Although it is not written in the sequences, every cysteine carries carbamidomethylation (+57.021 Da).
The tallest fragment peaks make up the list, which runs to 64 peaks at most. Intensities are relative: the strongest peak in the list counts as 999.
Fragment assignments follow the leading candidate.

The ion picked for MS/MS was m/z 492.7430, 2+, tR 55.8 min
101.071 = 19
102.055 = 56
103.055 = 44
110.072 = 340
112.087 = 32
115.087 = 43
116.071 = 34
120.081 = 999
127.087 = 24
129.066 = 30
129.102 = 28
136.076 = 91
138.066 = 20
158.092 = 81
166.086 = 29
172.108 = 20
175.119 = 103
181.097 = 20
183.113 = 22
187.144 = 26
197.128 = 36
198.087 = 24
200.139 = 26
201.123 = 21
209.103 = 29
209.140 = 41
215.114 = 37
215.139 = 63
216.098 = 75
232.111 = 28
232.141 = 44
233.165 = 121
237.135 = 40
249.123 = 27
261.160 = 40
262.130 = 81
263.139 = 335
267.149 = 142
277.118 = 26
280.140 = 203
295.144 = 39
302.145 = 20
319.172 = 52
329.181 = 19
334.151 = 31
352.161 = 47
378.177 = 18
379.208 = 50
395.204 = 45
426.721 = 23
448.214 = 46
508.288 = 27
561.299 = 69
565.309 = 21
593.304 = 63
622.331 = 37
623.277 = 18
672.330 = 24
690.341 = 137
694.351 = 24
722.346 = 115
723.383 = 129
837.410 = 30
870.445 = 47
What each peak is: 175.119: y1 +R | 232.141: y2 +G | 319.172: y3 +S | 448.214: y4 +E | 561.299: y5 +I | 690.341: y6 +E | 837.410: y7 +F | 295.144: b2 +FF | 158.092: y1-NH3 | 215.114: y2-NH3 | 302.145: y3-NH3 | 216.098: y4-NH3++ | 672.330: y6-H2O | 267.149: a2 | 249.123: internal FE-CO | 277.118: internal FE | 102.055: imm E | 112.087: imm R-NH3 | 120.081: imm F
Leading candidate: FFEIESGR, 0.99
PTMs: none; Mass error: +0.2 ppm; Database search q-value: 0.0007; Protein's organism: Brugia malayi; Observed mass: 983.471 Da; Residues the ladder does not order: none

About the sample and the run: The sample analysed here came from Brugia malayi. Recorded for this sample: material: microfilariae; time: microfilariae; treatment: PNGase F deglycosylation in 18O water; extract: total tryptic peptides (no enrichment). The peptides come from proteins digested with trypsin. These are HCD spectra acquired on Q Exactive.